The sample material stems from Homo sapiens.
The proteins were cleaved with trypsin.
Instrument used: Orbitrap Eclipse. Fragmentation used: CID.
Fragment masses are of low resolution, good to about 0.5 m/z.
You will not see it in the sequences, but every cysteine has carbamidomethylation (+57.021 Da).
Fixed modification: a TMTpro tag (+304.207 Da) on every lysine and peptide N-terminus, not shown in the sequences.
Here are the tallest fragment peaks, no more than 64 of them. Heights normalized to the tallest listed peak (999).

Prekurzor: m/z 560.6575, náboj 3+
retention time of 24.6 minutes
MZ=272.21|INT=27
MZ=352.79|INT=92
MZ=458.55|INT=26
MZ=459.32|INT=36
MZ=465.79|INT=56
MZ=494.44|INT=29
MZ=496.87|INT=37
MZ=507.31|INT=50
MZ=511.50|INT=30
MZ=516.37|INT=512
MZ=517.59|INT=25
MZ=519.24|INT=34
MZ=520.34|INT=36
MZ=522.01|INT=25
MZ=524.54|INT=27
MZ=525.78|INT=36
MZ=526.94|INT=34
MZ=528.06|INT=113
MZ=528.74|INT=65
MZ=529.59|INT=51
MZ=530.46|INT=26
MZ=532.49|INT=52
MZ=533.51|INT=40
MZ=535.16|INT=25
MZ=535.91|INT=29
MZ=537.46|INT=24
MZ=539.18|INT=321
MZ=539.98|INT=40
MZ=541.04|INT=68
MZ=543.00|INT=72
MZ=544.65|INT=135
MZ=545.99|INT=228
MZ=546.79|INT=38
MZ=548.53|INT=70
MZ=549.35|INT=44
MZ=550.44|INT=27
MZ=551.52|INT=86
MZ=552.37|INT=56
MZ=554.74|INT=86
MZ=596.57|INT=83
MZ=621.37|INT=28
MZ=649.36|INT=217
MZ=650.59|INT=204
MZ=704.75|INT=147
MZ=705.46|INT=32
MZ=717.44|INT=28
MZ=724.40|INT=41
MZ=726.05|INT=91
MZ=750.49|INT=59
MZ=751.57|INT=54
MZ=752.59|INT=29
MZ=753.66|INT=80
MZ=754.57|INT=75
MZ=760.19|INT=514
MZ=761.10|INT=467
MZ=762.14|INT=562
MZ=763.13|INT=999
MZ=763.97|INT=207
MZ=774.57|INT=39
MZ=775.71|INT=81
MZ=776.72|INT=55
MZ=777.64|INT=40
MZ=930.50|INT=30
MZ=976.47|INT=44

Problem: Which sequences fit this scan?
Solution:
1. SQETPEKPR (prob. 95%)

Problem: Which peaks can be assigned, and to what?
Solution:
y(2)	272.21
y(3)(2+)	352.79
y(5)(2+)	465.79
y(6)(2+)	516.37
b(2)	520.34
precursor-H2O(3+)	554.74
a(3)	621.37
b(3)	649.36
b(7)(2+) or y(3)	704.75
b(4)	750.49
y(5)	930.50
b(6)	976.47

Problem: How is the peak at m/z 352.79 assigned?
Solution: You are looking at y(3)(2+) at m/z 352.79, which corresponds to the last 3 residues (KPR), charge 2+.

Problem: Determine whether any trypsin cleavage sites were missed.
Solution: No, none.

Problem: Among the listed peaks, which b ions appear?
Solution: b2, b3, b4 and b6.

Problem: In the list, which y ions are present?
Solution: y2, y3, y5 and y6.